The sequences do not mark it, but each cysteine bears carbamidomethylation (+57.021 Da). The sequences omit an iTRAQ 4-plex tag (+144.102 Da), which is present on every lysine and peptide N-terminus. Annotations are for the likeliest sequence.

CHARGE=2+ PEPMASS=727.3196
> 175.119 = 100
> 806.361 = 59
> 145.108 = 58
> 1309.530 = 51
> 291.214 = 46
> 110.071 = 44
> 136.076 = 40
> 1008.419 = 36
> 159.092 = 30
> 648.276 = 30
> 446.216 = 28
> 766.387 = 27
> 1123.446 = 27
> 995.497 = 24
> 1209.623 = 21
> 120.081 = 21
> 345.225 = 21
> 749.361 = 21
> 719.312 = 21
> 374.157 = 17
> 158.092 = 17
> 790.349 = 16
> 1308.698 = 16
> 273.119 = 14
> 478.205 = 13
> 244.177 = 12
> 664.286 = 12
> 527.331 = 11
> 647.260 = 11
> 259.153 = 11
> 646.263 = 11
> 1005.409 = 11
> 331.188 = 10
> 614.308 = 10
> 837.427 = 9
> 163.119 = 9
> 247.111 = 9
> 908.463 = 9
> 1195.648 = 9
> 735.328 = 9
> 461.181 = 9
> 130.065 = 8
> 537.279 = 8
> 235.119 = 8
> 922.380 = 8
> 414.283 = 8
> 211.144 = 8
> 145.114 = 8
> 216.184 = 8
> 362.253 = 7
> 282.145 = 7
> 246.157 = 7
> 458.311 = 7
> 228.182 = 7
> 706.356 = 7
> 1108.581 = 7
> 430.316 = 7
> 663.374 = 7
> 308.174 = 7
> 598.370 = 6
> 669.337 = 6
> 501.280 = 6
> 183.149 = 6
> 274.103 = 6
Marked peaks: 145.11 cleaved tag; 158.09 y1-NH3; 159.09 imm(W); 175.12 y1; 273.12 y2-NH3; 274.10 SDA internal; 331.19 b1; 446.22 b2; 461.18 y4-NH3; 478.21 y4; 647.26 y5-NH3; 648.28 b4; 664.29 y5; 719.31 b5; 735.33 y6; 790.35 b6; 806.36 y7; 1008.42 y9; 1123.45 y10
Match: WDSDAAWGMDR (high)
PTMs: only the fixed ones | Formula: C60[13C]3H88N17[15N]O20S | Backbone bonds with an ion: 7 of 10 | From protein: ADP-ribosylation factor GTPase-activating protein 2 (Arfgap2, Q99K28) | Organism: Mus musculus | Neutral mass: 1452.625 Da

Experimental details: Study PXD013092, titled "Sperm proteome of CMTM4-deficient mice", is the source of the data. Material from Mus musculus was analysed. Proteins were cut into peptides with trypsin. The instrument used was Q Exactive.